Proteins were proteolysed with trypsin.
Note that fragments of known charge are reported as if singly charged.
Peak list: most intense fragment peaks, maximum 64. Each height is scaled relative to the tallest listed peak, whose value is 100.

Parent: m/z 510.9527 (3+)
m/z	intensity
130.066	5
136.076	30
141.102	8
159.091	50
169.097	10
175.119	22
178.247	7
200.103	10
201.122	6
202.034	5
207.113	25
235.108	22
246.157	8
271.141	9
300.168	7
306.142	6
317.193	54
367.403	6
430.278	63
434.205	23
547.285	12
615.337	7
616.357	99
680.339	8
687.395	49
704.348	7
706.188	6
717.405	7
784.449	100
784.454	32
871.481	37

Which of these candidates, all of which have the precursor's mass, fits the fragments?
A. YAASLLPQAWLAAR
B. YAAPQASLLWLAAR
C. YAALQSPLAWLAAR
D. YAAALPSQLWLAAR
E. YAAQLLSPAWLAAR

YAAQLLSPAWLAAR, labeled E.

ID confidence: near certain
Explained peaks: y1 at 175.119 | y2 at 246.157 | y3 at 317.193 | y4 at 430.278 | y5 at 616.357 | y6 at 687.395 | y7 at 784.449 | y8 at 871.481 | b2 at 235.108 | b3 at 306.142 | b4 at 434.205 | b5 at 547.285 | y3-NH3 at 300.168 | a2 at 207.113 | internal PA-CO at 141.102 | internal PA at 169.097 | internal AQ at 200.103 | internal LS at 201.122 | internal AAQ at 271.141 | immonium Y at 136.076 | immonium W at 159.091